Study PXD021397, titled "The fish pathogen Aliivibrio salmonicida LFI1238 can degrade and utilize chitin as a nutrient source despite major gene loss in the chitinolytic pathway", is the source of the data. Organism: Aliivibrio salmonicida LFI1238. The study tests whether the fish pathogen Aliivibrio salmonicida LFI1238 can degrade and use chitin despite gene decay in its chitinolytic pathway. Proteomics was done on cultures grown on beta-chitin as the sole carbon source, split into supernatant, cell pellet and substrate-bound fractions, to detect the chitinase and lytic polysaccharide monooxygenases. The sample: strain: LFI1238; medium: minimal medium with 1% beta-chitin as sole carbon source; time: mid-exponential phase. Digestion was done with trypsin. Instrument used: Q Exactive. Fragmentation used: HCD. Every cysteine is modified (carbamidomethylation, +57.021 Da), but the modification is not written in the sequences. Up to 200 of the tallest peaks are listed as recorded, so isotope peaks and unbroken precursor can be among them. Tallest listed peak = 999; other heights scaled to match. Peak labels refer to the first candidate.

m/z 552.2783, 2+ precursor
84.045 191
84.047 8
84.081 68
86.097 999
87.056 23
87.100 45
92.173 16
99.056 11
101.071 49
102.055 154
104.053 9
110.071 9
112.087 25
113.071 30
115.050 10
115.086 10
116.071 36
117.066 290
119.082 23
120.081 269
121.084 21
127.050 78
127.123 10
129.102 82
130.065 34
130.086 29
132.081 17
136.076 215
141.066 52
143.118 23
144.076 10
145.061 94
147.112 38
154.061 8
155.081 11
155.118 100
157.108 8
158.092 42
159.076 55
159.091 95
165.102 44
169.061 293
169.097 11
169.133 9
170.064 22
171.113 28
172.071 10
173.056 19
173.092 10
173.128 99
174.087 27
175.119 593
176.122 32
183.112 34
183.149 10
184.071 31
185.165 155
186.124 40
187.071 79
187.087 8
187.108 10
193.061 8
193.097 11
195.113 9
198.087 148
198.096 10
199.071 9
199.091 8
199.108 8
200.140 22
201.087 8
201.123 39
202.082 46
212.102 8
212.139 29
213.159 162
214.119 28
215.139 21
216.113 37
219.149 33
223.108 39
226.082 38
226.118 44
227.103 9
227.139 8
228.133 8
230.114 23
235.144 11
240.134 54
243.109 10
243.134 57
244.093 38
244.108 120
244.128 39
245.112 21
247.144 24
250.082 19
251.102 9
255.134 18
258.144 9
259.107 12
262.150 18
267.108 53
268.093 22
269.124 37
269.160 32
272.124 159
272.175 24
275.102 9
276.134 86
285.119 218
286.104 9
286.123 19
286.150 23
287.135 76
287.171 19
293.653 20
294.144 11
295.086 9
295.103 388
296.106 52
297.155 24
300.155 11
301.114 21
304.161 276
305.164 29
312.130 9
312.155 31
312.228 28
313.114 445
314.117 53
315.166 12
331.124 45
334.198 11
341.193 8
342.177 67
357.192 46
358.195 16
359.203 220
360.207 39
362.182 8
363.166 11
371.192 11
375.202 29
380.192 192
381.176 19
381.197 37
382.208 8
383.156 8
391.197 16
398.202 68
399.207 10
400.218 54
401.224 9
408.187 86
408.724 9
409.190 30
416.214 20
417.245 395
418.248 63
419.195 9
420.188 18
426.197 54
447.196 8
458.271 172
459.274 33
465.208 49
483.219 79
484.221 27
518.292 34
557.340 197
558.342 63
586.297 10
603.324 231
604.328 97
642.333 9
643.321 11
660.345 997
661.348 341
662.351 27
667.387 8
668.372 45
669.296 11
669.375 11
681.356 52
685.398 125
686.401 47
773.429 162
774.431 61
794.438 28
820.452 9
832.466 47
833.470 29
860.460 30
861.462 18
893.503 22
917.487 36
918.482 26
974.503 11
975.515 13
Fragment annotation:
* 175.119 = y1 +R
* 304.161 = y2 +E
* 417.245 = y3 +I
* 603.324 = y4 +W
* 660.345 = y5 +G
* 773.429 = y6 +L
* 860.460 = y7 +S
* 917.487 = y8 +G
* 974.503 = y9 +G
* 187.071 = b2 +EG
* 244.093 = b3 +G
* 331.124 = b4 +S
* 157.108 = y1-H2O
* 158.092 = y1-NH3
* 286.150 = y2-H2O
* 287.135 = y2-NH3
* 400.218 = y3-NH3
* 586.297 = y4-NH3
* 642.333 = y5-H2O
* 643.321 = y5-NH3
* 169.061 = b2-H2O
* 226.082 = b3-H2O
* 313.114 = b4-H2O
* 426.197 = b5-H2O
* 483.219 = b6-H2O
* 669.296 = b7-H2O
* 102.055 = a1
* 159.076 = a2
* 87.056 = internal-GG-CO
* 115.050 = internal-GG
* 117.066 = internal-GS-CO
* 127.050 = internal-GS-H2O
* 143.118 = internal-LG-CO
* 145.061 = internal-GS
* 171.113 = internal-LG
* 173.128 = internal-SL-CO
* 183.112 = internal-SL-H2O
* 184.071 = internal-GGS-H2O
* 201.123 = internal-SL
* 202.082 = internal-GGS
* 215.139 = internal-IE-CO
* 216.113 = internal-GW-CO
* 240.134 = internal-GSL-H2O
* 243.134 = internal-IE
* 244.108 = internal-GW
* 258.144 = internal-GSL
* 315.166 = internal-GGSL
* 357.192 = internal-LGW
* 84.045 = imm E-H2O
* 86.097 = imm L/I
* 112.087 = imm R-NH3
* 159.091 = imm W
* 87.100 = imm L/I M+1
* 170.064 = b2-H2O M+1
* 176.122 = y1 M+1
* 245.112 = internal-GW M+1
* 305.164 = y2 M+1
* 314.117 = b4-H2O M+1
* 358.195 = internal-LGW M+1
* 401.224 = y3-NH3 M+1
* 418.248 = y3 M+1
* 484.221 = b6-H2O M+1
* 604.328 = y4 M+1
* 661.348 = y5 M+1
* 662.351 = y5 M+2
* 774.431 = y6 M+1
* 861.462 = y7 M+1
* 918.482 = y8 M+1
Match: EGGSLGWIER
How sure: 0.99
PTMs: none
Molecular formula: C48H74N14O16
Theoretical neutral mass: 1102.5407 Da
Error: +1.2 ppm
Share of listed intensity explained: 58%
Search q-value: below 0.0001
Protein match: Periplasmic chaperone PpiD (VSAL_I0823, B6EHK8)
Position in protein: 314-323
Precursor neutral mass: 1102.542 Da
Residues whose order the peaks leave open: none